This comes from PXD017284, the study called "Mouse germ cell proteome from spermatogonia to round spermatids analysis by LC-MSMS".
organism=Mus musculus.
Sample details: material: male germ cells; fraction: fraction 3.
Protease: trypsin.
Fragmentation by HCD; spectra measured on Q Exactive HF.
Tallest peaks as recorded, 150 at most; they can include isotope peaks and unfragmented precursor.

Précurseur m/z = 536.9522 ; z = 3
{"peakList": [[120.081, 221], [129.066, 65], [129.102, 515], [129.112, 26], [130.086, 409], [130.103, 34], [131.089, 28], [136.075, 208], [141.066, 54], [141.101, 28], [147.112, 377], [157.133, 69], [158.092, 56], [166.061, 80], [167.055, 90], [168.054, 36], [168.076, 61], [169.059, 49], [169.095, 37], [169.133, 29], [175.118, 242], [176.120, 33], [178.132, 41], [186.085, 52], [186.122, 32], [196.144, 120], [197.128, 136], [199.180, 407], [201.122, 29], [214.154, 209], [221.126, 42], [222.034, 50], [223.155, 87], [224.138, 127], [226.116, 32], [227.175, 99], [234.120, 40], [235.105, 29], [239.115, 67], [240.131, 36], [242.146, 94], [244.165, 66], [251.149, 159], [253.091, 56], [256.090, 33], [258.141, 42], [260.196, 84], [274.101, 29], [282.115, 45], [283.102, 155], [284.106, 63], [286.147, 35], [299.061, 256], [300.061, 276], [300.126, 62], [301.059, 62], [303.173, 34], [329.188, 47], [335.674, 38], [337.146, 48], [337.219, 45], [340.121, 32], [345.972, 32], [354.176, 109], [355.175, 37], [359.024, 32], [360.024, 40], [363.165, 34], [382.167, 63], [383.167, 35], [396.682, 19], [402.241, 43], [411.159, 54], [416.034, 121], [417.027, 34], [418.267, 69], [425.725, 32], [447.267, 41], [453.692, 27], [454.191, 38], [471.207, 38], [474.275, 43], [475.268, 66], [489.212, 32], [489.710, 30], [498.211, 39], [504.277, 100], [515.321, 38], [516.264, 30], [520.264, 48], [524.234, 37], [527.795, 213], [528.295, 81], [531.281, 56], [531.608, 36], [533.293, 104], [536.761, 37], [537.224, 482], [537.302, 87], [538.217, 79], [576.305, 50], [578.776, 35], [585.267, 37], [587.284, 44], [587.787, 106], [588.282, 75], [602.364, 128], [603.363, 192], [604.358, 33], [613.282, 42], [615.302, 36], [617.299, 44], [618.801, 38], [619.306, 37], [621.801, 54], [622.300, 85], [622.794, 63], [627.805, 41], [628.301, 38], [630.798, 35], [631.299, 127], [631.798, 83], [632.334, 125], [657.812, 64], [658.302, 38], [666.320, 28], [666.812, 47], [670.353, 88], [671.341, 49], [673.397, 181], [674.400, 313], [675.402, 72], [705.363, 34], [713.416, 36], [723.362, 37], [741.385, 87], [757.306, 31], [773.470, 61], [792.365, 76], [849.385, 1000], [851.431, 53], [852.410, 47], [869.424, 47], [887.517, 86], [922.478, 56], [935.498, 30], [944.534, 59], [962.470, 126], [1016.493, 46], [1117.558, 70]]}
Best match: QLIHTFQAHDSAIK
Confidence: firm, 99%
Also possible: none
PTMs: none | Theoretical neutral mass: 1607.8420 Da | Mass error: -4.5 ppm | Share of listed intensity explained: 30% | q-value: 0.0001 | Protein: DmX-like protein 2 (Dmxl2, Q8BPN8) | Taxon: Mus musculus | Precursor neutral mass: 1607.835 Da
What each peak is:
120.08 imm(F)
129.10 y1-H2O
130.09 y1-NH3
131.09 y1-NH3 iso1
147.11 y1
201.12 y4-NH3++
214.15 a2
224.14 b2-H2O
242.15 b2
256.09 int DSA-H2O
258.14 y5-H2O++
260.20 y2
274.10 int DSA
335.67 y6++
337.22 b3-H2O
340.12 int HDS
411.16 int AHDS
418.27 y4
425.73 b7-H2O++
474.28 b4-H2O
475.27 b4-NH3
516.26 y5-NH3
531.28 p-NH3+++
533.29 y5
576.31 b5-NH3
587.28 b10-H2O++
587.79 b10-NH3++
618.80 y11-H2O++
619.31 y11-H2O++ iso1
627.81 y11++
628.30 y11++ iso1
630.80 b11-H2O++
631.30 b11-NH3++
631.80 b11-NH3++ iso1
666.32 b12-H2O++
666.81 b12-NH3++
670.35 y6
723.36 b13-NH3++
741.39 y7
851.43 b7-NH3
852.41 y8-NH3
922.48 b8-NH3
1016.49 y9
1117.56 y10